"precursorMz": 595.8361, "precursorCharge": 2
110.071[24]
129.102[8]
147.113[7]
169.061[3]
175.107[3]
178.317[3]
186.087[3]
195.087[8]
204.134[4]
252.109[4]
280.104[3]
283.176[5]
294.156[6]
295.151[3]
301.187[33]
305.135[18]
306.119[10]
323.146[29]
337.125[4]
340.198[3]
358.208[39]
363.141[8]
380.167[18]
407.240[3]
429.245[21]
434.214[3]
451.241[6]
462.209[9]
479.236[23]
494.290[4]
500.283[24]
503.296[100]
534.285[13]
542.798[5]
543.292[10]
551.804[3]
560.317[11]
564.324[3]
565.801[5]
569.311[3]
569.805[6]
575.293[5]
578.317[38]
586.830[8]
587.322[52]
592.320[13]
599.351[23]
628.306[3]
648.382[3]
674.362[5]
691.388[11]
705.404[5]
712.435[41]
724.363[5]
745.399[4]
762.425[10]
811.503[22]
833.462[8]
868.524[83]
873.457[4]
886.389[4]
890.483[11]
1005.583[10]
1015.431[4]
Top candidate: ANHGVIVAAGPGK (firm)
PTMs: none
Theoretical neutral mass: 1189.6568 Da
Precursor error: +0.7 ppm
Intensity explained: 86%
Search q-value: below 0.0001
Annotated peaks: 503.296 [y11^2+], 868.524 [y10], 587.322 [precursor-17^2+], 712.435 [y8], 358.208 [y4], 301.187 [y3], 323.146 [b3], 110.071 [immonium H], 500.283 [y6], 479.236 [b5], 599.351 [y7], 811.503 [y9], 429.245 [y5], 305.135 [b3-18], 380.167 [b4], 592.320 [b6], 890.483 [b10], 560.317 [y12^2+], 691.388 [b7], 762.425 [b8], 306.119 [b3-17], 1005.583 [y11], 462.209 [b5-17], 129.102 [y1-18], 586.830 [precursor-18^2+], 833.462 [b9], 363.141 [b4-17], 195.087 [int HG], 147.113 [y1], 451.241 [a5], 294.156 [int HGV], 283.176 [y3-18], 575.293 [b6-17], 674.362 [b7-17], 204.134 [y2], 252.109 [int NH], 745.399 [b8-17], 873.457 [b10-17], 186.087 [b2], 340.198 [y4-18], 564.324 [a6], 551.804 [y12-17^2+], 407.240 [int HGVI], 169.061 [b2-17], 295.151 [a3]

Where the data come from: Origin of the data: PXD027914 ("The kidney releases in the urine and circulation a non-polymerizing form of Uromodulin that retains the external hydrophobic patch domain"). Experimental condition: organism: Homo sapiens; method: Orbitrap Fusion Lumos, trypsin digest, EThcD. The digesting enzyme was trypsin. Which fragmentation method? HCD.